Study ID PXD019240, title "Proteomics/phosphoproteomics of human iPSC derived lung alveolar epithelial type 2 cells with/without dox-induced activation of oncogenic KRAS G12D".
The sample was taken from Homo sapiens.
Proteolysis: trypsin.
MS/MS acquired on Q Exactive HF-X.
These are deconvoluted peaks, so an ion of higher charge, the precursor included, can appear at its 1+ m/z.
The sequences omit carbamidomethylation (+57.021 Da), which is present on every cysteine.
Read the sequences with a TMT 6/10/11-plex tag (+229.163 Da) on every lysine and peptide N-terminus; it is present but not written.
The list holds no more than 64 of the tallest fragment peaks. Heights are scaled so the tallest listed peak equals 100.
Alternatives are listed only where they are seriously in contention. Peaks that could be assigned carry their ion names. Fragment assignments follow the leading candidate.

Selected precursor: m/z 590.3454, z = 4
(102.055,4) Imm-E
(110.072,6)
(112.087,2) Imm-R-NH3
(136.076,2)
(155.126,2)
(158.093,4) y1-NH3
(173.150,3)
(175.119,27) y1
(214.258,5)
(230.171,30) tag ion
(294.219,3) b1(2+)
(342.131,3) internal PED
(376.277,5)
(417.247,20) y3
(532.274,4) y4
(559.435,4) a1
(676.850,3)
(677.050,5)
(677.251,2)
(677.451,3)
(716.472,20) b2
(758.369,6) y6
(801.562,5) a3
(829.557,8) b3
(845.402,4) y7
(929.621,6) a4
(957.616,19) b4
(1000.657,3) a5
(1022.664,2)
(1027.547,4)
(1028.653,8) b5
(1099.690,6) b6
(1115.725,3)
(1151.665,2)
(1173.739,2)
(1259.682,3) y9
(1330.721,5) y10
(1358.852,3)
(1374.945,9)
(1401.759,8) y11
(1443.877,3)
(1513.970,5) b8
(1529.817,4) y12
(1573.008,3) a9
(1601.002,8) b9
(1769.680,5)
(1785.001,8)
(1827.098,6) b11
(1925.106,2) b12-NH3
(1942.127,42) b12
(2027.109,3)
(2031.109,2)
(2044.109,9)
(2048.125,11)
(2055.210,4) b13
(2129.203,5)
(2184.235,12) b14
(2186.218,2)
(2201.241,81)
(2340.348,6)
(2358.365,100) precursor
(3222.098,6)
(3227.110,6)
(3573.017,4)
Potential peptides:
#1 KELQAAGKSPEDLER [0.99]
Modified residues: only the fixed ones
Error: +0.1 ppm
Matched intensity: 65%
Bonds covered: 12 of 14
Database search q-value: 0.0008
Protein: Glucose-6-phosphate isomerase (GPI, P06744)
Protein positions: 447-461
Order not fixed by the main ion series: G7-K8, P10-E11